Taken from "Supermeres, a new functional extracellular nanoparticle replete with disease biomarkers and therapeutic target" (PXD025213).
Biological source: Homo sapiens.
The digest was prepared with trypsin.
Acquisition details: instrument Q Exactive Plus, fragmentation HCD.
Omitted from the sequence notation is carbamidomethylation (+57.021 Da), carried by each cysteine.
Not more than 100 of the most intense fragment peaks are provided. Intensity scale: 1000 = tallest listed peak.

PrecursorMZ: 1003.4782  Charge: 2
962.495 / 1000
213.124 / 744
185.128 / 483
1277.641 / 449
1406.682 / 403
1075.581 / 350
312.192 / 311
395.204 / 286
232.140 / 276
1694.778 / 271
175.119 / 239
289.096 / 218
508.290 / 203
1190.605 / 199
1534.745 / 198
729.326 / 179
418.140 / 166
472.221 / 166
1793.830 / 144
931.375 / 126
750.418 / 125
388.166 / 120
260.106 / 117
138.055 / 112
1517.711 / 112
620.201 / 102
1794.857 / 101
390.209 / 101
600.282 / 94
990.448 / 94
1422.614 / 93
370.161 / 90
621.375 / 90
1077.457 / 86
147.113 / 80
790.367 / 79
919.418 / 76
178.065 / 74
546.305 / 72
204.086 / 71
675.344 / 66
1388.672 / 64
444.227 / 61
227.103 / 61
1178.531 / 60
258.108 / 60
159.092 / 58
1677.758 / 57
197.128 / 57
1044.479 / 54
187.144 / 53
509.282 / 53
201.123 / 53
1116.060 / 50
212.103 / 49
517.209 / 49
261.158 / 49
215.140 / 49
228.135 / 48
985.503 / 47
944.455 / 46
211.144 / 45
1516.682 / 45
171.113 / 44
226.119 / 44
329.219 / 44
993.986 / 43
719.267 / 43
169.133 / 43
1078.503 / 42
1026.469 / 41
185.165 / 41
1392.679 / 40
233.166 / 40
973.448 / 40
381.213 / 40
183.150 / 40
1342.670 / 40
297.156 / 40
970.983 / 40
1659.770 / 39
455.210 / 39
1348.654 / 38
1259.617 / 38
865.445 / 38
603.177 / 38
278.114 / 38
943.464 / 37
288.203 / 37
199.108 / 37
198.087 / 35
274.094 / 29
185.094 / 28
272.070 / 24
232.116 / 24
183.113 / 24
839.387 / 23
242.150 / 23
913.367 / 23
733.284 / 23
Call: (+26)-SVVCQESDLPDELLYGR
P(correct): 85%
Lower-ranked matches: anything else, 15%
Theoretical neutral mass: 2004.9463 Da
Precursor mass error: -2.2 ppm
Matched intensity: 70%
Cleavages seen: 15 of 16
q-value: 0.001
From protein: LanC-like protein 2 (LANCL2, Q9NS86)
Precursor neutral mass: 2004.942 Da
Order not fixed by the main ion series: S1-V2
Identified fragments: 175.119 y1, 183.150 int LP-28, 185.128 a2, 211.144 int LP, 213.124 b2, 232.140 y2, 258.108 int QE, 260.106 int VC, 289.096 int CQ, 312.192 b3, 388.166 int VCQ, 395.204 y3, 418.140 int CQE, 444.227 a4, 472.221 b4, 508.290 y4, 517.209 int VCQE, 600.282 b5, 621.375 y5, 729.326 b6, 750.418 y6, 865.445 y7, 913.367 b8-18, 931.375 b8, 962.495 y8, 1026.469 b9-18, 1044.479 b9, 1075.581 y9, 1190.605 y10, 1259.617 y11-18, 1277.641 y11, 1388.672 y12-18, 1406.682 y12, 1517.711 y13-17, 1534.745 y13, 1677.758 y14-17, 1694.778 y14, 1793.830 y15